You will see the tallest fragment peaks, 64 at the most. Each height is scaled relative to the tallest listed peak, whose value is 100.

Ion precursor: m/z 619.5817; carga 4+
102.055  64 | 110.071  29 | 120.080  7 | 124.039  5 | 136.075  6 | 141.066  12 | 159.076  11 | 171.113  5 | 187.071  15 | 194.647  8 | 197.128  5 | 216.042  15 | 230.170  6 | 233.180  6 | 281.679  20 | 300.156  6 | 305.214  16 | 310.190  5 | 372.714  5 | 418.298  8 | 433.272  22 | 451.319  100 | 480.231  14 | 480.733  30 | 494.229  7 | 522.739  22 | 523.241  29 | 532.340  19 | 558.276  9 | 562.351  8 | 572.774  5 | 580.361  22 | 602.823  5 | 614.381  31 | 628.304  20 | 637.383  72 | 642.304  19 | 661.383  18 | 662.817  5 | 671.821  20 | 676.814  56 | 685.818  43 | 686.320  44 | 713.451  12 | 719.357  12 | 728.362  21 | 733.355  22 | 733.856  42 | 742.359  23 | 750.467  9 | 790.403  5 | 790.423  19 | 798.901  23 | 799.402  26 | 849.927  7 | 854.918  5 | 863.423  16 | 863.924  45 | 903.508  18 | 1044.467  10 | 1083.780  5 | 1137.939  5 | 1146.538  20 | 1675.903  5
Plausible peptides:
- [TMTpro]-QVEELY[Phospho]HSLLELGEK[TMTpro] (firm)
Modified residues: a TMTpro tag on the N-terminus, phosphorylation on Y6 and a TMTpro tag on K15 | Formula: C96[13C]14H178N21[15N]4O36P | Calculated mass: 2474.2955 Da | Mass error: +0.9 ppm | Share of listed intensity explained: 65% | Protein: Spectrin alpha chain, non-erythrocytic 1 (SPTAN1, Q13813) | Protein's organism: Homo sapiens | Stretches of unproven order: none
Assigned peaks: E immonium (102.055) | H immonium (110.071) | Y immonium (136.075) | internal-GE-CO (159.076) | internal-LG (171.113) | internal-GE (187.071) | Y(ph) immonium (216.042) | y2-H2O++ (281.679) | internal-ELG (300.156) | whole tag (305.214) | y3-H2O++ (310.190) | b1+ (433.272) | y1+ (451.319) | b2+ (532.340) | y2-H2O+ (562.351) | y2+ (580.361) | y3+ (637.383) | b7++ (642.304) | b3+ (661.383) | b8-H2O++ (676.814) | b8++ (685.818) | b8++ isotope (686.320) | b9-H2O++ (733.355) | b9++ (742.359) | y4+ (750.467) | b4+ (790.423) | b10++ (798.901) | b10++ isotope (799.402) | b11++ (863.423) | b5+ (903.508) | b6+ (1146.538)

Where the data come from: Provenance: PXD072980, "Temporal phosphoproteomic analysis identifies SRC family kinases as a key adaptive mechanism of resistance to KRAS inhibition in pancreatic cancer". Sample source (organism): Homo sapiens. Conditions of this sample: strain: SU.86.86; material: pancreatic cancer cells. Proteins were proteolysed with trypsin. Acquisition details: instrument Orbitrap Exploris 480, fragmentation HCD.